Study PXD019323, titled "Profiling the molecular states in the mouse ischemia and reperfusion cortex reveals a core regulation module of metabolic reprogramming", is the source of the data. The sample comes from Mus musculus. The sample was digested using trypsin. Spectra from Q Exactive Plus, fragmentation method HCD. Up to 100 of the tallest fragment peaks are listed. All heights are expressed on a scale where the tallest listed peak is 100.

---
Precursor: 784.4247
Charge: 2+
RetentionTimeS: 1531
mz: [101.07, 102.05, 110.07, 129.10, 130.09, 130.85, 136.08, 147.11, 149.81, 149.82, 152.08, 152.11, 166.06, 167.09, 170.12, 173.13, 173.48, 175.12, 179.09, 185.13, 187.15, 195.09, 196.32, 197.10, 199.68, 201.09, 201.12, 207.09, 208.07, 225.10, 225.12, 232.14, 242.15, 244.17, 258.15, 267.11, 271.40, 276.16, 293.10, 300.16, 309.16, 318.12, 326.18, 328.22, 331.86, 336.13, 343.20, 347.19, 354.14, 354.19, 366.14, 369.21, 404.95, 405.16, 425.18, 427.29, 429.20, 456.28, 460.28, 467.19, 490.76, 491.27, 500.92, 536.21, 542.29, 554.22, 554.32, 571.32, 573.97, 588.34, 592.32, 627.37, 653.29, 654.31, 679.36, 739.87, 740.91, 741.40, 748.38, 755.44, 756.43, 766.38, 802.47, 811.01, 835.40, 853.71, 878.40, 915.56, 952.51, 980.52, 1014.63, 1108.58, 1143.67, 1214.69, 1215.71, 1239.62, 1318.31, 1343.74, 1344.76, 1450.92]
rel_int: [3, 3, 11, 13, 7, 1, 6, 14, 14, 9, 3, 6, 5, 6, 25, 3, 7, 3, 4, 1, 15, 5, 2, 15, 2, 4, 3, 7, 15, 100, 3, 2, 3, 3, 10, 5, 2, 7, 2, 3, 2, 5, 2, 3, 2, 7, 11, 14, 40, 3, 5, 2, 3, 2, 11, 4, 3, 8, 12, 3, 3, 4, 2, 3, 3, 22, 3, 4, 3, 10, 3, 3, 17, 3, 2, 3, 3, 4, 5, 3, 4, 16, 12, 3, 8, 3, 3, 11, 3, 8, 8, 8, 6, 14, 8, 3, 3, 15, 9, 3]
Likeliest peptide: SHEAEVLK(hib)QLAEK
Match confidence: 90%
Not ruled out: none
Cleavages seen: 12 of 12
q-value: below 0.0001
Protein: Stathmin (Stmn1, P54227)
Taxon: Mus musculus
Peak identities: 101.07 (Imm-Q); 102.05 (Imm-E); 110.07 (Imm-H); 129.10 (y1-H2O); 130.09 (y1-NH3); 147.11 (y1); 185.13 (int(LA)); 197.10 (a2); 201.09 (int(EA)); 207.09 (b2-H2O); 225.10 (b2); 242.15 (int(QL)); 258.15 (y2-H2O); 267.11 (int(HE)); 276.16 (y2); 300.16 (int(AEV)); 328.22 (int(LK(hib))); 336.13 (b3-H2O); 343.20 (int(K(hib)Q)); 347.19 (y3); 354.14 (b3); 425.18 (b4); 427.29 (int(VLK(hib))); 429.20 (int(EAEV)); 456.28 (int(LK(hib)Q)); 460.28 (y4); 467.19 (int(HEAE)); 490.76 (b8^2+); 536.21 (b5-H2O); 554.22 (b5); 571.32 (y5-NH3); 588.34 (y5); 653.29 (b6); 740.91 (y12^2+); 748.38 (b7-H2O); 766.38 (b7); 802.47 (y6); 915.56 (y7); 952.51 (a8); 980.52 (b8); 1014.63 (y8); 1108.58 (b9); 1143.67 (y9); 1214.69 (y10); 1343.74 (y11)